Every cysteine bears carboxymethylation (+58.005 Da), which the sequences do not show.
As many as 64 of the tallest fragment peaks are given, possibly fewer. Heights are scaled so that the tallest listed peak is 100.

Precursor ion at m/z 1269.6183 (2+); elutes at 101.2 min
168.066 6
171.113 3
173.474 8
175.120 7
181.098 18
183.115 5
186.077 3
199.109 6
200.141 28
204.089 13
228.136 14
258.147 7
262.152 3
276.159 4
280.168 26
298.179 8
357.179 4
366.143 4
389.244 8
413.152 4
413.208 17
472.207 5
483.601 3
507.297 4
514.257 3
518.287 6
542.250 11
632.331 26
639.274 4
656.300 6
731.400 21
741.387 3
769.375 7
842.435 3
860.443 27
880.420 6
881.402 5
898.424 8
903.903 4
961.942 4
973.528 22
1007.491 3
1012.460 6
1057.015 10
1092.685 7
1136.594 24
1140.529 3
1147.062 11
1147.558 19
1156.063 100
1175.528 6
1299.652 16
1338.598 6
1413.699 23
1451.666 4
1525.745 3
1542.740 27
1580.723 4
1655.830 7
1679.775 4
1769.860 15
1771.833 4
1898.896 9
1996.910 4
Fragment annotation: [(171.113, "int PT-CO"), (181.098, "int PT-H2O"), (199.109, "int PT"), (200.141, "a2"), (228.136, "b2"), (258.147, "y2-H2O"), (276.159, "y2"), (280.168, "int PTV-H2O"), (298.179, "int PTV"), (357.179, "int ENL"), (389.244, "y3"), (413.208, "int PTVN[+0.9840]"), (472.207, "int N[+0.9840]ENL"), (507.297, "b5-H2O"), (518.287, "y4"), (542.250, "int PTVN[+0.9840]E"), (632.331, "y5"), (731.400, "y6"), (741.387, "a7"), (769.375, "b7"), (842.435, "y7-H2O"), (860.443, "y7"), (973.528, "y8"), (1057.015, "y17++"), (1136.594, "y9"), (1147.062, "y19-H2O++"), (1147.558, "y19-NH3++"), (1156.063, "y19++"), (1299.652, "y10"), (1413.699, "y11"), (1542.740, "y12"), (1655.830, "y13"), (1769.860, "y14"), (1996.910, "y16-NH3")]
Candidate: NIPTVN[+0.9840]ENLENYYLEVNELEK
ID confidence: 95%
Elemental formula: C112H172N26O41; Monoisotopic mass: 2537.2173 Da; Bonds covered: 15 of 20; Neutral mass: 2537.222 Da

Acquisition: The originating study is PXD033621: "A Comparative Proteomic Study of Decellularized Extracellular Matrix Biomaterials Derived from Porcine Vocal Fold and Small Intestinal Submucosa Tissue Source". Biological source: Sus scrofa. Recorded for this sample: material: small intestinal submucosa; treatment: decellularized (commercial). Digestion was done with trypsin. Acquisition instrument: Orbitrap Fusion.